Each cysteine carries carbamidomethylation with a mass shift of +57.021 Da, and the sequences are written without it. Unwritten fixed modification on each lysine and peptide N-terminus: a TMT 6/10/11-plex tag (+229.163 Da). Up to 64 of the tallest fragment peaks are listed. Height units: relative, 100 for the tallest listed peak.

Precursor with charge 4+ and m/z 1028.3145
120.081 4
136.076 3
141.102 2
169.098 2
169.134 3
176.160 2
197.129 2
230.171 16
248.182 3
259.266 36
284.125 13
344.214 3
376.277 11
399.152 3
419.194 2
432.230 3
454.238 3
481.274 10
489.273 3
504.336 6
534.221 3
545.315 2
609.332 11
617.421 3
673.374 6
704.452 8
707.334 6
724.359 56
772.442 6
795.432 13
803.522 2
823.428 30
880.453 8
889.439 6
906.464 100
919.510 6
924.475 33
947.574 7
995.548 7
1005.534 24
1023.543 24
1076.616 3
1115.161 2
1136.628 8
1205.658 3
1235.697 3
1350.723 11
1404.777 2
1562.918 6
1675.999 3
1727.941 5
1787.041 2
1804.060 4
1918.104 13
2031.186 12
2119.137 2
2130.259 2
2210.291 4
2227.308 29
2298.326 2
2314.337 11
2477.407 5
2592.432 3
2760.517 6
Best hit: NHQDVTVIVDPADYSPVLNQIKEEGSVSLQK
Assignment confidence: 0.99
Elemental formula: C173[13C]12H300N43[15N]3O58
Precursor error: +0.9 ppm
Cleavages seen: 28 of 30
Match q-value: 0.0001
Protein match: Bifunctional purine biosynthesis protein PurH (purH, P12048)
Neutral mass: 4109.229 Da
Order not shown by the fragments: P11-A12, G25-S26
Ion assignments:
120.081 4 unknown
136.076 3 imm. Y
141.102 2 internal PA-CO
169.098 2 internal PA
169.134 3 internal PV-CO
176.160 2 unknown
197.129 2 internal PV
230.171 16 intact tag
248.182 3 unknown
259.266 36 unknown
284.125 13 internal DPA
344.214 3 b1
376.277 11 y1
399.152 3 internal DPAD
419.194 2 unknown
432.230 3 unknown
454.238 3 unknown
481.274 10 b2
489.273 3 unknown
504.336 6 y2
534.221 3 internal PADYS
545.315 2 unknown
609.332 11 b3
617.421 3 y3
673.374 6 internal KEEG
704.452 8 y4
707.334 6 b4-NH3
724.359 56 b4
772.442 6 unknown
795.432 13 a5
803.522 2 y5
823.428 30 b5
880.453 8 unknown
889.439 6 unknown
906.464 100 b6-H2O
919.510 6 unknown
924.475 33 b6
947.574 7 y7
995.548 7 a7
1005.534 24 b7-H2O
1023.543 24 b7
1076.616 3 y8
1115.161 2 unknown
1136.628 8 b8
1205.658 3 y9
1235.697 3 b9
1350.723 11 b10
1404.777 2 unknown
1562.918 6 y10
1675.999 3 y11
1727.941 5 unknown
1787.041 2 y12-NH3
1804.060 4 y12
1918.104 13 y13
2031.186 12 y14
2119.137 2 unknown
2130.259 2 y15
2210.291 4 y16-NH3
2227.308 29 y16
2298.326 2 unknown
2314.337 11 y17
2477.407 5 y18
2592.432 3 y19
2760.517 6 y21

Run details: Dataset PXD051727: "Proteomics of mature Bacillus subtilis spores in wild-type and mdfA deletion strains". In terms of species, the sample is from Bacillus subtilis PY79. Recorded for this sample: strain: PY79; material: mature spores; extract: high pH reversed-phase peptide fraction; fraction: 5. The peptides result from digestion with trypsin. Acquisition was done on Orbitrap Fusion.